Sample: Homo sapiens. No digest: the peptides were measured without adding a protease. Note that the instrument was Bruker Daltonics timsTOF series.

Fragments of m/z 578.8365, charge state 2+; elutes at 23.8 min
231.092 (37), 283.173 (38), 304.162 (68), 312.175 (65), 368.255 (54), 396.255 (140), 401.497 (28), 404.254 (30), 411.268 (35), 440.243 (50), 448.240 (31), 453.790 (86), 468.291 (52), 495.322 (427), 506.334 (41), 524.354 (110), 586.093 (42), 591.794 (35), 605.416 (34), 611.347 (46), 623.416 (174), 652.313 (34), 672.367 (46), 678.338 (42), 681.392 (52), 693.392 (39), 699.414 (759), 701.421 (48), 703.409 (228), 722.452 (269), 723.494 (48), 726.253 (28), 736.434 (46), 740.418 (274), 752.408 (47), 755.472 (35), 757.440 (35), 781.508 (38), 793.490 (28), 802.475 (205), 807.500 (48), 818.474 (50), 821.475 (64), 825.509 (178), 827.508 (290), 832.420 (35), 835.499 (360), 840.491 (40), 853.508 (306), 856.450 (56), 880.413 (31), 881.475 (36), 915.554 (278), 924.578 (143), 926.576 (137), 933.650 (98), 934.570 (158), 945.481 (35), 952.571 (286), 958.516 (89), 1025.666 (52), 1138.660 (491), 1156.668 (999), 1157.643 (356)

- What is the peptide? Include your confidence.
  ETVKPGKIVW (prob. 99%)

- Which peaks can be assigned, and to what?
  1156.668,p+
699.414,y6+
495.322,int PGKIV
835.499,b8-H2O+
853.508,b8+
827.508,y7+
952.571,b9+
740.418,b7+
825.509,a8+
934.570,b9-H2O+
924.578,a9+
396.255,int PGKI
926.576,y8+
304.162,y2+
440.243,b4-H2O+
283.173,int KPG
231.092,b2+
411.268,int KPGK
Probably mixed in: EIIVDIATKR/2 at m/z 579.34, with y3+ 404.254, y6+ 703.409, y7+ 802.475, y8+ 915.554